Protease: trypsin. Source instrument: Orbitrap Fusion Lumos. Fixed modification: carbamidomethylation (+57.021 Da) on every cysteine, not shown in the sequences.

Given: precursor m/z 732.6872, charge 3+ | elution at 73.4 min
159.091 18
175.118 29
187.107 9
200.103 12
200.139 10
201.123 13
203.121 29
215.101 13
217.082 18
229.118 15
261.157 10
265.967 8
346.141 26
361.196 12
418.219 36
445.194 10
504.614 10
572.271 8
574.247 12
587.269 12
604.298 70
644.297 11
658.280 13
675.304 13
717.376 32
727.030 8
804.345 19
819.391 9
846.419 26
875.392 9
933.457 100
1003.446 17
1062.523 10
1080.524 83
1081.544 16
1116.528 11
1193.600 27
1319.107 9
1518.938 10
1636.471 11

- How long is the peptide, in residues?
  Its length is 18 residues.

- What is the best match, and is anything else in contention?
  MVDLDTEAQLFSEIWGWR (prob. 0.99)

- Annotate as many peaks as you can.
  159.09 = imm W, 175.12 = y1+, 187.11 = internal VD-CO, 200.10 = internal AQ, 201.12 = internal DL-CO, 203.12 = a2+, 215.10 = internal VD, 217.08 = internal DT, 229.12 = internal DL, 261.16 = internal LF, 346.14 = b3+, 361.20 = y2+, 418.22 = y3+, 445.19 = internal DLDT, 574.25 = b5+, 587.27 = y4-NH3+, 604.30 = y4+, 675.30 = b6+, 717.38 = y5+, 804.35 = b7+, 846.42 = y6+, 875.39 = b8+, 933.46 = y7+, 1003.45 = b9+, 1062.52 = y8-H2O+, 1080.52 = y8+, 1116.53 = b10+, 1193.60 = y9+

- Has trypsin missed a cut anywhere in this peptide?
  Zero missed sites.

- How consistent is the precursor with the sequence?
  Since the calculated m/z is 732.6859, the error works out to +1.8 ppm.

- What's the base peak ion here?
  mz=933.457; ion=y7+; description=the last 7 residues (SEIWGWR), charge 1+

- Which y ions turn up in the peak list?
  y1, y2, y3, y4, y5, y6, y7, y8 and y9.